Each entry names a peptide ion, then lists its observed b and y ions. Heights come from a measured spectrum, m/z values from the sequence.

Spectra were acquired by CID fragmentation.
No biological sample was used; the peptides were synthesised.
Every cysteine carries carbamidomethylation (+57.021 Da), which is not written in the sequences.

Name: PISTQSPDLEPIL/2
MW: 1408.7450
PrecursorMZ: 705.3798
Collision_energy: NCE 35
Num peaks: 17
211.1441 40 b(2)+
245.1860 30 y(2)+
298.1761 10 b(3)+
342.2387 440 y(3)+
399.2238 10 b(4)+
471.2813 130 y(4)+
527.2824 160 b(5)+
584.3654 110 y(5)+
614.3144 260 b(6)+
796.4451 280 y(7)+
826.3941 30 b(8)+
883.4771 170 y(8)+
939.4782 220 b(9)+
1068.5208 999 b(10)+
1112.5834 10 y(10)+
1165.5735 20 b(11)+
1278.6576 30 b(12)+

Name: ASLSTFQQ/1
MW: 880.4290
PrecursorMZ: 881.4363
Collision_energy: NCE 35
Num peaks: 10
275.1350 123 y(2)+
359.1925 62 b(4)+
422.2034 321 y(3)+
460.2402 86 b(5)+
523.2511 271 y(4)+
607.3086 333 b(6)+
610.2831 296 y(5)+
723.3672 419 y(6)+
735.3672 999 b(7)+
810.3992 49 y(7)+

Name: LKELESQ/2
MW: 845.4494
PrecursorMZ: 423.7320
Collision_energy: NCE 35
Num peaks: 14
147.0764 280 y(1)+
234.1084 849 y(2)+
242.1863 629 b(2)+
242.6601 70 b(4)++
350.6974 40 b(6)++
363.1510 470 y(3)+
367.1900 20 y(6)++
371.2289 130 b(3)+
476.2351 100 y(4)+
484.3130 689 b(4)+
605.2777 909 y(5)+
613.3555 999 b(5)+
700.3876 410 b(6)+
733.3727 140 y(6)+

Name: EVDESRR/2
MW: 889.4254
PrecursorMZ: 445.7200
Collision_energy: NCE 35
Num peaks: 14
175.1190 266 y(1)+
229.1183 50 b(2)+
274.1510 999 y(4)++
331.2201 133 y(2)+
331.6645 333 y(5)++
344.1452 50 b(3)+
358.6641 83 b(6)++
381.1987 566 y(6)++
418.2521 699 y(3)+
473.1878 17 b(4)+
547.2947 67 y(4)+
560.2198 50 b(5)+
662.3217 117 y(5)+
716.3210 166 b(6)+

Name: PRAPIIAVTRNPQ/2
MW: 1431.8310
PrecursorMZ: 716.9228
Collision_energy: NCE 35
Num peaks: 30
244.1292 130 y(2)+
254.1611 220 b(2)+
325.1983 90 b(3)+
358.1721 50 y(3)+
360.2318 20 b(7)++
393.2169 10 y(7)++
409.7660 10 b(8)++
460.2898 10 b(9)++
506.3009 10 y(9)++
514.2732 70 y(4)+
535.3351 70 b(5)+
538.3404 509 b(10)++
554.8273 40 y(10)++
590.3458 20 y(11)++
595.3618 999 b(11)++
615.3209 150 y(5)+
643.8882 280 b(12)++
648.4191 120 b(6)+
668.3964 110 y(12)++
719.4563 40 b(7)+
785.4265 220 y(7)+
818.5247 180 b(8)+
898.5105 180 y(8)+
919.5724 70 b(9)+
1011.5945 50 y(9)+
1075.6735 60 b(10)+
1108.6473 599 y(10)+
1179.6844 539 y(11)+
1189.7164 10 b(11)+
1286.7692 40 b(12)+

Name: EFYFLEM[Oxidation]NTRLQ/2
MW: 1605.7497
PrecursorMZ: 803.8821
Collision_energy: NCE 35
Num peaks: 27
260.1605 330 y(2)+
277.1183 30 b(2)+
389.6974 20 y(6)++
416.2616 340 y(3)+
440.1816 70 b(3)+
454.2187 20 y(7)++
510.7608 20 y(8)++
517.3093 140 y(4)+
584.2950 60 y(9)++
587.2500 90 b(4)+
631.3522 240 y(5)+
665.8267 619 y(10)++
674.3055 430 b(10)++
700.3341 180 b(5)+
730.8476 879 b(11)++
739.3608 130 y(11)++
778.3876 300 y(6)+
829.3767 90 b(6)+
907.4302 579 y(7)+
976.4121 130 b(7)+
1020.5143 330 y(8)+
1090.4550 60 b(8)+
1167.5826 210 y(9)+
1191.5027 210 b(9)+
1330.6460 200 y(10)+
1347.6038 999 b(10)+
1460.6879 470 b(11)+

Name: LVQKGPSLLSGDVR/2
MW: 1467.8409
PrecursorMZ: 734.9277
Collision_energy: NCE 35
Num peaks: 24
213.1598 10 b(2)+
274.1874 120 y(2)+
341.2183 110 b(3)+
446.2358 30 y(4)+
469.3133 50 b(4)+
472.2640 40 y(9)++
526.3348 90 b(5)+
533.2678 90 y(5)+
564.8222 170 y(11)++
628.8515 150 y(12)++
646.3519 90 y(6)+
678.3857 80 y(13)++
710.4196 30 b(7)+
759.4359 30 y(7)+
823.5036 20 b(8)+
846.4680 20 y(8)+
936.5877 30 b(9)+
943.5208 370 y(9)+
1000.5422 999 y(10)+
1023.6197 20 b(10)+
1128.6372 130 y(11)+
1195.6681 110 b(12)+
1256.6957 20 y(12)+
1294.7366 20 b(13)+